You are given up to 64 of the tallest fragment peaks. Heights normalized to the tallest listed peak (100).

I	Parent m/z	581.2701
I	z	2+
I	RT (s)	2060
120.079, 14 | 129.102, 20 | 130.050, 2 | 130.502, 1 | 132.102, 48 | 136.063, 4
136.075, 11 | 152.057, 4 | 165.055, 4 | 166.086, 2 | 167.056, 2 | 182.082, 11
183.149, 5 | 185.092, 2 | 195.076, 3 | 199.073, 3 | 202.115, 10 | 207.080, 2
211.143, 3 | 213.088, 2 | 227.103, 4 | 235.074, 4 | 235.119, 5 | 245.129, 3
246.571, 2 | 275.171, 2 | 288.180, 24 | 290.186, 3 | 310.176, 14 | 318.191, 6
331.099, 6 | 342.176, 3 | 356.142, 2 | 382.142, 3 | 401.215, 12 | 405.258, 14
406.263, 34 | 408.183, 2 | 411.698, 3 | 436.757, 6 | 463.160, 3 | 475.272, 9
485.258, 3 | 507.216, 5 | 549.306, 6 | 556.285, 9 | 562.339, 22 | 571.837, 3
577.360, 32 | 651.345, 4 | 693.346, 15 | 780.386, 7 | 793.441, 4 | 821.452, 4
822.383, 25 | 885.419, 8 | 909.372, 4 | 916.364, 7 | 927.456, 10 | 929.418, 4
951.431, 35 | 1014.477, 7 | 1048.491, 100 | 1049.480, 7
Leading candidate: M[+15.9949]SFENQVKY, probability 90%
Calculated mass: 1160.5172 Da
Precursor error: +7.3 ppm
Matched intensity: 14%
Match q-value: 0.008
Protein's organism: Homo sapiens
Matched peaks: 182.08: y1, 310.18: y2, 651.35: y5, 780.39: y6, 927.46: y7, 1014.48: y8, 235.07: b2, 382.14: b3, 207.08: a2, 120.08: F immonium, 136.08: Y immonium
Apparently also in the isolation window: LPEEHARFY, charge 2, m/z 581.29; its peaks: 211.14: b2, 556.29: y4, 693.35: y5, 822.38: y6, 951.43: y7

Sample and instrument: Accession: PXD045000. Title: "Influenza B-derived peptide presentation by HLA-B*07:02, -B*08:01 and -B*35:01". Sample from Homo sapiens. Recorded for this sample: strain: C1R.B*35:01; material: B-lymphoblastoid cells; genotype: transfected with HLA-B*35:01; treatment: uninfected; extract: HLA class I peptides immunopurified with W6/32 antibody; fraction: pool 6. Digestion enzyme: none used. The peptides were measured on Q Exactive.